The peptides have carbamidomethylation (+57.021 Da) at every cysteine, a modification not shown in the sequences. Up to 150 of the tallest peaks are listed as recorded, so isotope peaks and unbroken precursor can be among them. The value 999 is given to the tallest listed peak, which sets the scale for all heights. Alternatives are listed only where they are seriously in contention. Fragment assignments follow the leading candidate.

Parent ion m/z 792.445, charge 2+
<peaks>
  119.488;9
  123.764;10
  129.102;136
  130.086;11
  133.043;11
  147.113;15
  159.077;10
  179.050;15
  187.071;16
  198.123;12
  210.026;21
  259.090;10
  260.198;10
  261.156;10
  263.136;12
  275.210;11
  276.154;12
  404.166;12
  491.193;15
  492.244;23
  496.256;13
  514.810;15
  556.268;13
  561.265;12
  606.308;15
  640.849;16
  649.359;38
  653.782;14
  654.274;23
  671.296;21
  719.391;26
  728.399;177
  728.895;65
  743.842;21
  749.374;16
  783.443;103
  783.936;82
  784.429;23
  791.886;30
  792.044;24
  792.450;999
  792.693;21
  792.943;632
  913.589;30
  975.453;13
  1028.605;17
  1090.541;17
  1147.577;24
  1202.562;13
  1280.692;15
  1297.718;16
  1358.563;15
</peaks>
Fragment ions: 147.113 [y1], 260.198 [y2], 913.589 [y7], 1028.605 [y8], 514.810 [y8^2+], 1297.718 [y11], 649.359 [y11^2+], 159.077 [b2], 556.268 [b6], 671.296 [b7], 606.308 [b11^2+], 719.391 [b13^2+], 129.102 [y1-18], 130.086 [y1-17], 1280.692 [y11-17], 640.849 [y11-17^2+], 654.274 [b7-17], 783.443 [precursor-18^2+]
Top candidate: SAKPGDDVRERIIK
Match confidence: near certain, 99%
Next best: none found
Theoretical neutral mass: 1582.8791 Da
From protein: Succinyl-CoA:3-ketoacid coenzyme A transferase 1, mitochondrial (OXCT1, P55809)
Protein positions: 294-307
Organism: Homo sapiens
Observed mass: 1582.875 Da
Residues the ladder does not order: S1-A2, P4-D6, V8-R11

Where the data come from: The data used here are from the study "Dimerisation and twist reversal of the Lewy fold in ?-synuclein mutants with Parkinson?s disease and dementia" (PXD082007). In terms of species, the sample is from Homo sapiens. Sample details: material: brain; extract: sarkosyl-insoluble fraction; method: label-free LC-MS/MS, Q Exactive Plus. Digestion protease: trypsin. Which fragmentation method? HCD.